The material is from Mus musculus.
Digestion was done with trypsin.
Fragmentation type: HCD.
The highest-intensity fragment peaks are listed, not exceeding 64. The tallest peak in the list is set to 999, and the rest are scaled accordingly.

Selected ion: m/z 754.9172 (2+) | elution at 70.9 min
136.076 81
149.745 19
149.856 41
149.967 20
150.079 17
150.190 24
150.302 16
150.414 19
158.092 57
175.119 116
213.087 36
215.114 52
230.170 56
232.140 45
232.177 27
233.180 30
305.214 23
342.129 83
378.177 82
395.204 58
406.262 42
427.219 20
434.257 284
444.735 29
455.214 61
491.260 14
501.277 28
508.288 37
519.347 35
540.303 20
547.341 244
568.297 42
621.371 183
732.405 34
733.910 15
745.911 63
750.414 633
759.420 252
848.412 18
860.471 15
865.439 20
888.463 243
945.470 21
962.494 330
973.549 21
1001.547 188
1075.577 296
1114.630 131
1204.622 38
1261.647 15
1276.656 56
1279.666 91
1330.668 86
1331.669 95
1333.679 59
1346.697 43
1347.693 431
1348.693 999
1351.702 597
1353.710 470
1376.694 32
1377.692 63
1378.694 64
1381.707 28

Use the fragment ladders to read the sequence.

The precursor's neutral mass is 1507.820 Da, given m/z 754.9172 and charge 2+.

Beginning at water plus a proton (19.018), read the y ions from the C-terminus:
y1 175.119: +156.101 = R
y2 232.140: +57.021 = G
y3 395.204: +163.064 = Y
y4 508.288: +113.084 = L/I
y5 621.371: +113.083 = L/I
y6 750.414: +129.043 = E
y7 865.439: +115.025 = D
y8 962.494: +97.055 = P
y9 1075.577: +113.083 = L/I
Subtract the last y ion from the whole peptide (MH+): 433.25 = E with the terminal +304.21

b ladder from the N-terminus, baseline proton = 1.007:
b1 434.257: +433.250 = E with the terminal +304.21
b2 547.341: +113.084 = L/I
b4 759.420: +212.079 = perhaps D + P (order unknown)
b5 888.463: +129.043 = E
b6 1001.547: +113.084 = L/I
b7 1114.630: +113.083 = L/I
Delta (MH+ - H2O - last b): 376.19 = residues left unassigned

Match = [+304.2071]-ELPDELLYGR, mass (calc.) = 1507.821 Da. Note that the steps do not separate L from I.

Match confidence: near certain, 99%
Peak assignments:
750.414 y6
962.494 y8
1075.577 y9
434.257 b1
759.420 b4
547.341 b2
888.463 b5
1001.547 b6
621.371 y5
1114.630 b7
175.119 y1
342.129 internal-PDE
378.177 y3-NH3
136.076 Y immonium
745.911 precursor-H2O++
455.214 internal-LPDE
395.204 y3
158.092 y1-NH3
215.114 y2-NH3
232.140 y2
406.262 a1
568.297 internal-PDELL
508.288 y4
213.087 internal-PD
519.347 a2
732.405 y6-H2O
305.214 intact tag
945.470 y8-NH3
973.549 a6
865.439 y7
848.412 y7-NH3
860.471 a5
491.260 y4-NH3